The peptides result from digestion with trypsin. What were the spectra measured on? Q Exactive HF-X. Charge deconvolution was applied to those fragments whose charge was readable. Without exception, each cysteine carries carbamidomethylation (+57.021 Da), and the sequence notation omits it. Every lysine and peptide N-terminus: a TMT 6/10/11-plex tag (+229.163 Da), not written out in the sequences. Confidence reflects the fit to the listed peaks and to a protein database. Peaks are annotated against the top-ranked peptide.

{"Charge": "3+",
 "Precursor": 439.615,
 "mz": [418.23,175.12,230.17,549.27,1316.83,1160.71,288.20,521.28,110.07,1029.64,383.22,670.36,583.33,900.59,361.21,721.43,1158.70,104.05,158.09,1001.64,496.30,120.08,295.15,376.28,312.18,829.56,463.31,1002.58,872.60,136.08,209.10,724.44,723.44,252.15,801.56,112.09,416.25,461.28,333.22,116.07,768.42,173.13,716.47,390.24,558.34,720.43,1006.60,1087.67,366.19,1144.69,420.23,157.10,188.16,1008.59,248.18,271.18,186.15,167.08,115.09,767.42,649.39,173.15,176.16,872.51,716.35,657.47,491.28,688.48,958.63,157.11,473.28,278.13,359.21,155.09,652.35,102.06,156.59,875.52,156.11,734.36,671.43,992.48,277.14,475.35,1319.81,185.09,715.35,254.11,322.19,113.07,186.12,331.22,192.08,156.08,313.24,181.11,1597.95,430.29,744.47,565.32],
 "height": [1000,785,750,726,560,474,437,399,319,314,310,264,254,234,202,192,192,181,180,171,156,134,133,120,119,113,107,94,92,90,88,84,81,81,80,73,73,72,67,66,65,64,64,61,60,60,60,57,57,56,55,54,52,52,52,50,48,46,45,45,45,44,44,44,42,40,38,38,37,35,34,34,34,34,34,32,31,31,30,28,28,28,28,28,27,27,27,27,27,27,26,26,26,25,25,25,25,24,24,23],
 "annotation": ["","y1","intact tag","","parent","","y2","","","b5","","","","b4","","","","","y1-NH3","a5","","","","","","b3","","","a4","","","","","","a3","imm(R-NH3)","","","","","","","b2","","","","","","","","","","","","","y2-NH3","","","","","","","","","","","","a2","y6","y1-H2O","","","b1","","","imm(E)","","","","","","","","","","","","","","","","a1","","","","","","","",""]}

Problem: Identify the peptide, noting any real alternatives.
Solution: EKLAELR
Confidence: 99%

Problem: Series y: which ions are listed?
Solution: y1, y2 and y6.

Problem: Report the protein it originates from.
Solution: Hypoxia up-regulated protein 1 (HYOU1, Q9Y4L1), residues 796 to 802.

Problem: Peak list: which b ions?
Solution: b1, b2, b3, b4 and b5.

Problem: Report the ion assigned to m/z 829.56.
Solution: The peak at m/z 829.56 comes from b3, that is, the first 3 residues (EKL), charge 1+.